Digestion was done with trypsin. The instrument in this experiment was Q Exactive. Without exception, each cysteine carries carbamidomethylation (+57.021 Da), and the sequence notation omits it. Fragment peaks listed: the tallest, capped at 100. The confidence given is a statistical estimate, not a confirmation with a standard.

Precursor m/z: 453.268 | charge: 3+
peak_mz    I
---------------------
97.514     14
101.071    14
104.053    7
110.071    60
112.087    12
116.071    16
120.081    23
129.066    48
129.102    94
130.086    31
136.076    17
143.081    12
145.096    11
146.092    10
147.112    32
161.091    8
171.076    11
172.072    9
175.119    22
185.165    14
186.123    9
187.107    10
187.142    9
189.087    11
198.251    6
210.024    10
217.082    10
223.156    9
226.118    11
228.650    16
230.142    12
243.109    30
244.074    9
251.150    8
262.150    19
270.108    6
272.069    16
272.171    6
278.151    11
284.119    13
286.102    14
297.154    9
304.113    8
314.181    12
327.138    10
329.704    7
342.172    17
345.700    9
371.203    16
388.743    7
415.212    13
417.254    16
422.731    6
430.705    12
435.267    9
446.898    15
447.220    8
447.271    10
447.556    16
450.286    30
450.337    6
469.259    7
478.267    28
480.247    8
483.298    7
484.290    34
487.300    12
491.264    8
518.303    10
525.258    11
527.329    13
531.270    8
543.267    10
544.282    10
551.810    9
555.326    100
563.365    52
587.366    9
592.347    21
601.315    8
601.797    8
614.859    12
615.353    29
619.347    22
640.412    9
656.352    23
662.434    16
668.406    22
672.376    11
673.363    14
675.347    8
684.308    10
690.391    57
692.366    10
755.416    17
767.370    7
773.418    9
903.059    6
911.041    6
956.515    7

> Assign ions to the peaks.
147.11 = y1 | 518.30 = y4 | 619.35 = y5 | 690.39 = y6 | 345.70 = y6(2+) | 551.81 = y10(2+) | 371.20 = b3 | 484.29 = b4 | 555.33 = b5 | 668.41 = b6 | 129.10 = y1-H2O | 130.09 = y1-NH3 | 116.07 = y2-NH3(2+) | 672.38 = y6-H2O | 673.36 = y6-NH3 | 120.08 = b2-NH3(2+) | 527.33 = a5 | 640.41 = a6 | 447.27 = p-H2O(3+) | 112.09 = imm. R-NH3

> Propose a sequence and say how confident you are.
* VRDIAIATRNTK - 99%

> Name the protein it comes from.
ATPase family AAA domain-containing protein 3A (ATAD3A, Q9NVI7, Homo sapiens), residues 328 to 339; it is shared, with other genes numbering 2.

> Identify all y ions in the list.
y1, y4, y5, y6 and y10.

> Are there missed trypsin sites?
The chain stayed uncut after R2 and R9, which makes 2.

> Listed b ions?
b3, b4, b5 and b6.